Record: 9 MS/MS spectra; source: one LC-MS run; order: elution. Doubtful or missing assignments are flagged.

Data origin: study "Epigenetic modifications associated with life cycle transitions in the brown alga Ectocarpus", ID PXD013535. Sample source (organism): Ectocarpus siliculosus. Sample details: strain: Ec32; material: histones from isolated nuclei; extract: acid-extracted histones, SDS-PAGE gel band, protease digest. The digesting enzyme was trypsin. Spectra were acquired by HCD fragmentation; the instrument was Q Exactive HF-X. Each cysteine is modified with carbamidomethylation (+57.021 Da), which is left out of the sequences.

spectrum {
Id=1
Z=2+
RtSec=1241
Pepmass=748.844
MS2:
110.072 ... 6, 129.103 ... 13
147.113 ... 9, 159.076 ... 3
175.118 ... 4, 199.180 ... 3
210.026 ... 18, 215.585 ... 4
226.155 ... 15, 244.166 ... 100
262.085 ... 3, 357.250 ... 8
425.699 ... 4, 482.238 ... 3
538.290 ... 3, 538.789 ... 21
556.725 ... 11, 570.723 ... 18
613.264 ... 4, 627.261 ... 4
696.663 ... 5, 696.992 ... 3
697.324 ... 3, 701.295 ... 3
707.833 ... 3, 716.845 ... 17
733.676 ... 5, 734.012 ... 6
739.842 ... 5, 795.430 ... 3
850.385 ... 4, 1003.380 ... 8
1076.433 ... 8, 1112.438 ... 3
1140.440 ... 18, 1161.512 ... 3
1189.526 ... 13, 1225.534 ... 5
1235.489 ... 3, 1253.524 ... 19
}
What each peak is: y1 +K at 147.113 | y2 +P at 244.166 | y3 +I at 357.250 | y7 at 795.430 | b10 at 1003.380 | b11 +H at 1140.440 | b11^2 at 570.723 | b12 +I at 1253.524 | b12^2 at 627.261 | y1-H2O at 129.103 | y2-H2O at 226.155 | b12-CH4SO at 1189.526 | a11 at 1112.438 | a12 at 1225.534 | precursor-CH4SO^2 at 716.845 | precursor-H2O^2 at 739.842 | H immonium at 110.072
Candidate: GGDTM[Oxidation]SHTEAHIPK
Confidence in the match: 0.90
Chemical formula: C61H97N19O23S
From protein: Uncharacterized protein (Esi_0067_0079, D7G5T2)
Residues whose order the peaks leave open: G1-H7, T8-A10

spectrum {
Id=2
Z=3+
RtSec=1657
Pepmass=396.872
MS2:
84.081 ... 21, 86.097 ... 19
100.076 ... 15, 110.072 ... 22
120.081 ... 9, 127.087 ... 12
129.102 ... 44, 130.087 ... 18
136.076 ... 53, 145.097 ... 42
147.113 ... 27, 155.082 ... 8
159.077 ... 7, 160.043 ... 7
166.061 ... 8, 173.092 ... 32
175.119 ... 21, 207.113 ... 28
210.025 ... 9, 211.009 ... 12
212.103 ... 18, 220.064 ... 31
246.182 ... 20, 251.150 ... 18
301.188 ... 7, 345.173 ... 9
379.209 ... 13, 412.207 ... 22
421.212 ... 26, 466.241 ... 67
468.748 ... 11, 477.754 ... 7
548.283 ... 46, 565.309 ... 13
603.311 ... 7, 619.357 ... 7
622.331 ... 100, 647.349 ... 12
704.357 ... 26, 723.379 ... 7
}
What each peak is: y1 +R at 175.119 | y5 at 603.311 | y6 +T at 704.357 | y7^2 +H at 421.212 | y8^2 +L at 477.754 | y7-H2O^2 at 412.207 | y8-H2O^2 at 468.748 | a2 at 207.113 | L/I immonium at 86.097 | H immonium at 110.072 | Y immonium at 136.076
Candidate: AYLHTEEAVR
Confidence in the match: 0.99
Chemical formula: C52H81N15O17
From protein: Magnesium-protoporphyrin IX methyltransferase, putative chloroplast (PPMT, D7FQ20)
Residues whose order the peaks leave open: A1-Y2, E6-V9

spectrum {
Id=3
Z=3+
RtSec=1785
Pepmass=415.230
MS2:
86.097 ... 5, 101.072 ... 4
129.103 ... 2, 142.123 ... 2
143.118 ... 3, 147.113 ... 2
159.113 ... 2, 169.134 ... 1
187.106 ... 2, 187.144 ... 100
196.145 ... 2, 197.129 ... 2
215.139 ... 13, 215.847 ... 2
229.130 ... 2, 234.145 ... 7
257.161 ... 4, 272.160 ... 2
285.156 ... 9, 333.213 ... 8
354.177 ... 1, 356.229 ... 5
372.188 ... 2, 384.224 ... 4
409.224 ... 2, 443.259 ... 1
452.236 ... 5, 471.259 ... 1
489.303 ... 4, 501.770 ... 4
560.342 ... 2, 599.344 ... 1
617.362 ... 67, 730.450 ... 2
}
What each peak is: y8^2 at 452.236 | y9^2 +V at 501.770 | a1 at 101.072 | precursor-H2O^3 at 409.224 | L/I immonium at 86.097
Candidate: QLVSVEEAGRR
Confidence in the match: 0.60

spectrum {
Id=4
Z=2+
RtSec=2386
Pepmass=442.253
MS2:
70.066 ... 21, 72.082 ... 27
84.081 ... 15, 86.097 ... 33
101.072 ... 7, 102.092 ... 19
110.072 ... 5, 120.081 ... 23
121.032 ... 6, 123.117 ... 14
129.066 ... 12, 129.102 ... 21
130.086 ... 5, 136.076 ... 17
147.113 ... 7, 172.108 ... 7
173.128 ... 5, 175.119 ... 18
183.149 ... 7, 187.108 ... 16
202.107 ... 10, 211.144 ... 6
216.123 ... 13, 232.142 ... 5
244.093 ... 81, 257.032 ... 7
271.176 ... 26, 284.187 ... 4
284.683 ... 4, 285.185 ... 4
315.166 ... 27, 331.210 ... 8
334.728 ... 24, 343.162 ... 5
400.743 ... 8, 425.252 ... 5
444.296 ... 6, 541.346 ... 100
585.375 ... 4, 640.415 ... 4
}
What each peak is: y1 +R at 175.119 | y2 +G at 232.142 | y3 +V at 331.210 | y4 +I at 444.296 | y5 +P at 541.346 | y5^2 at 271.176 | y6 +V at 640.415 | b2 +AG at 129.066 | b3 +D at 244.093 | b4 +V at 343.162 | a2 at 101.072 | a4 at 315.166 | int(PI-CO) at 183.149 | int(PI) at 211.144 | P immonium at 70.066 | V immonium at 72.082 | L/I immonium at 86.097
Candidate: AGDVPIVGR
Confidence in the match: 0.99
Chemical formula: C38H66N12O12
From protein: Large ribosomal subunit protein uL29m (Esi_0227_0053, D7FS51)
Residues whose order the peaks leave open: A1-G2

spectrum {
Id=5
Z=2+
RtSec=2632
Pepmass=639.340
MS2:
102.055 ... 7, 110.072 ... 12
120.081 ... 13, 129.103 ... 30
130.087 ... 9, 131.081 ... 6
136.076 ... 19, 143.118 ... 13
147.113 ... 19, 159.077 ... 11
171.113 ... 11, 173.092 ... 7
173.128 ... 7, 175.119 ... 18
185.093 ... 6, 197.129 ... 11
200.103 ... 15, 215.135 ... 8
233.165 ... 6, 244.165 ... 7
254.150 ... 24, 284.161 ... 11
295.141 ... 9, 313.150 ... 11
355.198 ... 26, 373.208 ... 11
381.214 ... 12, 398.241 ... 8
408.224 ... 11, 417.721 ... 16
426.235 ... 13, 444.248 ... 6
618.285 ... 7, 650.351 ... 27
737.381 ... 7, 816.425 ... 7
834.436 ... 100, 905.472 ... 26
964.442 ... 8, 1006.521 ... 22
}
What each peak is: y1 +K at 147.113 | y3 +YA at 381.214 | y6 +PAT at 650.351 | y7 +S at 737.381 | y8 +P at 834.436 | y8^2 at 417.721 | y9 +A at 905.472 | y10 +T at 1006.521 | b2 +AS at 159.077 | b4 +LT at 373.208 | b5 +A at 444.248 | y1-H2O at 129.103 | y1-NH3 at 130.087 | y8-H2O at 816.425 | b3-H2O at 254.150 | b4-H2O at 355.198 | b5-H2O at 426.235 | a2 at 131.081 | a3 at 244.165 | int(TA) at 173.092 | int(PS) at 185.093 | Y immonium at 136.076
Candidate: ASLTAPSPATYAK
Confidence in the match: 0.99
Chemical formula: C57H92N14O19
From protein: 3-ketoacyl-CoA reductase (Esi_0180_0009, D7FNT1)
Residues whose order the peaks leave open: A1-S2, P8-T10, Y11-A12

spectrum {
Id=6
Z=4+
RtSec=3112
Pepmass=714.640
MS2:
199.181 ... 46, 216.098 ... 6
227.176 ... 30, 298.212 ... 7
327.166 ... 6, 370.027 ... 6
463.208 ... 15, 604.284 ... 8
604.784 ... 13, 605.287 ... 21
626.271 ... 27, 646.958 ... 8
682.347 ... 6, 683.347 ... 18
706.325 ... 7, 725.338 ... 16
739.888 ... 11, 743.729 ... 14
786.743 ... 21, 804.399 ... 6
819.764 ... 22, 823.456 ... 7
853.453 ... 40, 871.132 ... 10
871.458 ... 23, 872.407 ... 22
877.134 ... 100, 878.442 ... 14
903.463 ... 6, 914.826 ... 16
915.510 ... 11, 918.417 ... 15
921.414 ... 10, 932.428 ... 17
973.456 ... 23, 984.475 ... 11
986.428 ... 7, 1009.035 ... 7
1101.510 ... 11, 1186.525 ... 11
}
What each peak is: y12 at 984.475 | y15^2 +PQR at 683.347 | y16^2 +L at 739.888 | y19^2 +PTE at 903.463 | y23^3 at 743.729 | y24^3 +E at 786.743 | y25^3 +V at 819.764 | y26^3 +T at 853.453 | y27^3 +A at 877.134 | y28^3 +L at 914.826 | b2 +LL at 227.176 | b3 +A at 298.212 | a2 at 199.181
Candidate: LLATVEGRPLPTELPQRPPPSSSGGGGGK
Confidence in the match: 0.90
Chemical formula: C124H207N37O40
From protein: Arf-GAP domain-containing protein (Esi_0018_0046, D7FNH5)
Residues whose order the peaks leave open: G7-L10, P11-E13, P15-R17, P18-K29

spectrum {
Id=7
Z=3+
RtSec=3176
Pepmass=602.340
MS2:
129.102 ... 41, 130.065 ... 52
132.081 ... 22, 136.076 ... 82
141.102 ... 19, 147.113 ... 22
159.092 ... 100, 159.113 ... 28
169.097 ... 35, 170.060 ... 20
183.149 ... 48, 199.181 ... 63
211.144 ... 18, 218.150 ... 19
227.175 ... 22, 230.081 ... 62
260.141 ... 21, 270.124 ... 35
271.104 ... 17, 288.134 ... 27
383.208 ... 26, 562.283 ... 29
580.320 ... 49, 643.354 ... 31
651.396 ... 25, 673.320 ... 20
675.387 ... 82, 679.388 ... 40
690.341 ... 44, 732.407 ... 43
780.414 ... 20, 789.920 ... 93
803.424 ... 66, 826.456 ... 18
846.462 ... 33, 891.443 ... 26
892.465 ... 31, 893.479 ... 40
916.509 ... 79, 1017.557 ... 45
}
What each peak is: y13^2 at 675.387 | y14^2 +N at 732.407 | y15^2 +D at 789.920 | y16^2 +L at 846.462 | b2 +IL at 227.175 | a2 at 199.181
Candidate: ILDNPSLLANTAPGRPR
Confidence in the match: 0.90
Chemical formula: C78H133N25O24
From protein: Rab18, RAB family GTPase (Rab18, D7G245)
Residues whose order the peaks leave open: P5-R17
Probable second peptide in the scan: RTPPAGVFYQGWSATPIANGSLGHDIHHPRGDAK, 6+, precursor 602.64. Ions: y1 at 147.113 | y2 at 218.150 | b6 at 580.320 | y6 at 643.354 | b7 at 679.388 | y7 at 780.414 | b8 at 826.456

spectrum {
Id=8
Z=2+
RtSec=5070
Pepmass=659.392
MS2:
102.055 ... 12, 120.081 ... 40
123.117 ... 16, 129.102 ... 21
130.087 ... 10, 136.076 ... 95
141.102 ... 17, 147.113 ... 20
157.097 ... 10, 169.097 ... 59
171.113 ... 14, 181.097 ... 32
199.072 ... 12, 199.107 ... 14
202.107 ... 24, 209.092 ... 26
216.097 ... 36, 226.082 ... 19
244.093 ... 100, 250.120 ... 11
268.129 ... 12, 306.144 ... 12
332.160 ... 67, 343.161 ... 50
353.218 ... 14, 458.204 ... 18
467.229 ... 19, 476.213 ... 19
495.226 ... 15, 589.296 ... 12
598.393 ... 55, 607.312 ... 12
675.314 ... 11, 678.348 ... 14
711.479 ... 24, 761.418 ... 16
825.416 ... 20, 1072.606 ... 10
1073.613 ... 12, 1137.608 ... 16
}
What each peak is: y1 +K at 147.113 | y6 at 598.393 | y7 +I at 711.479 | b2 +[Gln->pyro-Glu]-QP at 209.092 | b3 +P at 306.144 | b6 +STI at 607.312 | b11 at 1072.606 | y1-H2O at 129.102 | y1-NH3 at 130.087 | b5-H2O at 476.213 | b6-H2O at 589.296 | a2 at 181.097 | int(PGVV) at 353.218 | b11 M+1 at 1073.613
Candidate: [Gln->pyro-Glu]-QPPSTIIPGVVVK
Confidence in the match: 0.99
Chemical formula: C62H104N14O17
From protein: Uncharacterized protein (Esi_0017_0120, D7FML9)
Residues whose order the peaks leave open: Q1-P2, S4-I6, P8-V11

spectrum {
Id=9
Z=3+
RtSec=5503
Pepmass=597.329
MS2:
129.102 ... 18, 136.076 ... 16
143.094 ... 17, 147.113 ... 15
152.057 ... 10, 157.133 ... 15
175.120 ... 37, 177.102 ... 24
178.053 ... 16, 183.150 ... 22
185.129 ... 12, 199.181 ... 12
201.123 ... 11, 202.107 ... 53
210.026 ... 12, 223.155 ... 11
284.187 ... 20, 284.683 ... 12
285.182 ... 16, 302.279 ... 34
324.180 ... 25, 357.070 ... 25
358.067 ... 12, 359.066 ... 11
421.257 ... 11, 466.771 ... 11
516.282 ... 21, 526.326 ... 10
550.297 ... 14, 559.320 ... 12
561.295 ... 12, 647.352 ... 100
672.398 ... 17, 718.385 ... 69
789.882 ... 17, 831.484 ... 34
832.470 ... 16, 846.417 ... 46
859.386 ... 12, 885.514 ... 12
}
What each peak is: y1 +R at 175.120 | y3 +FV at 421.257 | y4 +E at 550.297 | y5 +P at 647.352 | y5^2 at 324.180 | y6 +A at 718.385 | y7 +I at 831.484 | b2 +IA at 185.129 | b5 +M[Oxidation]LA at 516.282 | b8 +ICG at 846.417 | a2 at 157.133
Candidate: IAM[Oxidation]LAICGLIAPEFVR
Confidence in the match: 0.99
Chemical formula: C81H136N20O21S2
From protein: Light harvesting complex protein (LHCP30, D7FQJ9)
Residues whose order the peaks leave open: I1-A2, M3-A5, I6-G8, F14-V15